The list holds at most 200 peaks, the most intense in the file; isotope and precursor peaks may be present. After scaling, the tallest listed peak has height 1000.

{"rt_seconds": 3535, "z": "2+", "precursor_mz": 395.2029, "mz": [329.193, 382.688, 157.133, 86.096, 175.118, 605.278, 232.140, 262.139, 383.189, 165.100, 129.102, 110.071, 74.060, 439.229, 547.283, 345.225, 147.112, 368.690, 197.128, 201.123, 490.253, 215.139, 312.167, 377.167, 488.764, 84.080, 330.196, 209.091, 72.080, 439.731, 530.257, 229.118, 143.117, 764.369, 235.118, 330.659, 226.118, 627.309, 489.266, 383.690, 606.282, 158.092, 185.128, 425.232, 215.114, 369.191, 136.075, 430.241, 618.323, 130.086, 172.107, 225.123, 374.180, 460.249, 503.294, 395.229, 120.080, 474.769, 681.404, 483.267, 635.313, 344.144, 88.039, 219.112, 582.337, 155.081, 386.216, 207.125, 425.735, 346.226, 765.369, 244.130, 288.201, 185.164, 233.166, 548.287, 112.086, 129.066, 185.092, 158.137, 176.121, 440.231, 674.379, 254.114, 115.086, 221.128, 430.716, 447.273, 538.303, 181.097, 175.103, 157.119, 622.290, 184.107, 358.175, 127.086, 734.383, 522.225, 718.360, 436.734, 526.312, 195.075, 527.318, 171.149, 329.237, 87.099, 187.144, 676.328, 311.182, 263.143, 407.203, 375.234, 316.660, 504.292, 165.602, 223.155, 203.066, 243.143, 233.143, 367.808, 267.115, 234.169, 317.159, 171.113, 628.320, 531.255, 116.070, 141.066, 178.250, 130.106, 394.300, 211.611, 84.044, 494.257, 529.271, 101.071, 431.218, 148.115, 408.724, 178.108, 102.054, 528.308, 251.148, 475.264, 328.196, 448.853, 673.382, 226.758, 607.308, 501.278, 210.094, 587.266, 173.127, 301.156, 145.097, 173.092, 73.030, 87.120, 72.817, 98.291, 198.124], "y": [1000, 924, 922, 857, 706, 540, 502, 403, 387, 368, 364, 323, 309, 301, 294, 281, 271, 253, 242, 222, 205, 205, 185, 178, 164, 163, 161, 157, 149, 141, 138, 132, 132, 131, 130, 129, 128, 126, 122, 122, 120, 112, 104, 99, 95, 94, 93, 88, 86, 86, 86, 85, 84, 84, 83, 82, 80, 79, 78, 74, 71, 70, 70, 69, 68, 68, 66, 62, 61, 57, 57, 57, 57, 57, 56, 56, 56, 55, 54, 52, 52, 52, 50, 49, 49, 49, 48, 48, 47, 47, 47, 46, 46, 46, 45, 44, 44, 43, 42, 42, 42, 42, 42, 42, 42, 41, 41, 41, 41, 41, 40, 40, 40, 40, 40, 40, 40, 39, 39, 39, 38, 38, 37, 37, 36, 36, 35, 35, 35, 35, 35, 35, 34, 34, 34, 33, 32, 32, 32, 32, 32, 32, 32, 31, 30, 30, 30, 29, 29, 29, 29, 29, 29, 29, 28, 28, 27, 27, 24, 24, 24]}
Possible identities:
1) AIDLDDK: confident
PTMs: none
Chemical formula: C33H56N8O14
Monoisotopic mass: 788.3916 Da
Mass error: -0.4 ppm
Cleavages seen: 6 of 6
Residues the ladder does not order: none
Fragment matches: immonium K-NH3 at 84.080; immonium L/I at 86.096; immonium L/I+i at 87.099; immonium D at 88.039; y1-H2O at 129.102; y1-NH3 at 130.086; y1-H2O+i at 130.106; y1 at 147.112; y1+i at 148.115; a2 at 157.133; a2+i at 158.137; b2 at 185.128; y2-H2O at 244.130; y2 at 262.139; y2+i at 263.143; internal DLD at 344.144; y3 at 377.167; y4 at 490.253; y5-H2O at 587.266; y5 at 605.278; y5+i at 606.282; y6 at 718.360

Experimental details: Protease used: trypsin. The technique used to fragment the peptides was HCD.